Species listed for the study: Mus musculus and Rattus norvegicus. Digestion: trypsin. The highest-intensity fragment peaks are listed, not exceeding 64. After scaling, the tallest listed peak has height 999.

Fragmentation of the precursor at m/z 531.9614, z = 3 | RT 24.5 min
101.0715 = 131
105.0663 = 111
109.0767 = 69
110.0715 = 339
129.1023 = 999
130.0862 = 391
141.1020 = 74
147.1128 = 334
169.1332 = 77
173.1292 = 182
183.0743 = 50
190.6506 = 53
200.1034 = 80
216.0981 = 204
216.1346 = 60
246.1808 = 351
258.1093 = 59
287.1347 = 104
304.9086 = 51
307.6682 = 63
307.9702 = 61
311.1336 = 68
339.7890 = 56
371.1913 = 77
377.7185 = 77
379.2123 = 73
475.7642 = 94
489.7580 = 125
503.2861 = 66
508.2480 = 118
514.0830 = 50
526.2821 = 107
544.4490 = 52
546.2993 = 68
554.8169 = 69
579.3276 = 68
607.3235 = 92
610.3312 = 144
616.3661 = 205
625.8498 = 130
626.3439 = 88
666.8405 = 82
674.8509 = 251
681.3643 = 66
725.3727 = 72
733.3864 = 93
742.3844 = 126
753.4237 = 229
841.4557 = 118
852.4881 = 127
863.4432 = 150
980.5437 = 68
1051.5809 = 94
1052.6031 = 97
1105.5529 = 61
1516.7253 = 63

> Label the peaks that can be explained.
147.1128,y1
246.1808,y2
503.2861,y4
616.3661,y5
753.4237,y6
852.4881,y7
980.5437,y8
1051.5809,y9
625.8498,y11++
733.3864,y13++
216.1346,b2
307.6682,b6++
742.3844,b7
841.4557,b8
489.7580,b9++
546.2993,b10++
610.3312,b11++
674.8509,b12++
129.1023,y1-H2O
130.0862,y1-NH3
681.3643,y12-NH3++
526.2821,prec-NH3+++
200.1034,int(QA)
216.0981,int(SQ)
258.1093,int(QE)
287.1347,int(SQA)
371.1913,int(LQE)
508.2480,int(HLQE)
101.0715,imm Q
110.0715,imm H

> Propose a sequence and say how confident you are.
KSQAQAQVHLQEVK - 0.99